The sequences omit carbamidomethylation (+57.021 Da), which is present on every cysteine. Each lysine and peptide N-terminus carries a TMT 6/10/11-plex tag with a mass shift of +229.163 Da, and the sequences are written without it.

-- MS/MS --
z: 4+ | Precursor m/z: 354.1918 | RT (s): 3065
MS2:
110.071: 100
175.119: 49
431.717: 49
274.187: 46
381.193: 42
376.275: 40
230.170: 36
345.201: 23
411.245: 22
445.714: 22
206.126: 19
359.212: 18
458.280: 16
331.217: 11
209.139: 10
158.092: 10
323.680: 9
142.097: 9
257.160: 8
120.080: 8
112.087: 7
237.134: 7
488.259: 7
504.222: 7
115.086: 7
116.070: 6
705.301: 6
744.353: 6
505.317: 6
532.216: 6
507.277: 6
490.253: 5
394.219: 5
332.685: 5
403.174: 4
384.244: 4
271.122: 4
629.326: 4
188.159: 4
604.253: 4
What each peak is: 175.119 y1, 274.187 y2, 411.245 y3, 206.126 y3²⁺, 359.212 b1, 490.253 b2, 323.680 b3²⁺, 381.193 b4²⁺, 445.714 b5²⁺, 158.092 y1-NH3, 257.160 y2-NH3, 394.219 y3-NH3, 629.326 b3-NH3, 744.353 b4-NH3, 331.217 a1, 209.139 internal-HV-CO, 237.134 internal-HV, 403.174 internal-MRD, 532.216 internal-MRDE, 110.071 imm. H, 112.087 imm. R-NH3, 230.170 whole tag
Best hit: EMRDELHVR
Reliability: 0.99
PTMs: only the fixed ones | Molecular formula: C56[13C]4H101N18[15N]O18S | Mass error: -1.1 ppm | Cleavages seen: 8 of 8 | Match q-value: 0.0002 | Measured neutral mass: 1412.738 Da

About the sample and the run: The sample analysed here came from Homo sapiens. Experimental condition: strain: KKU-213; material: biliary tract cancer cells; extract: whole proteome. Proteins were proteolysed with trypsin. Data acquired on Q Exactive.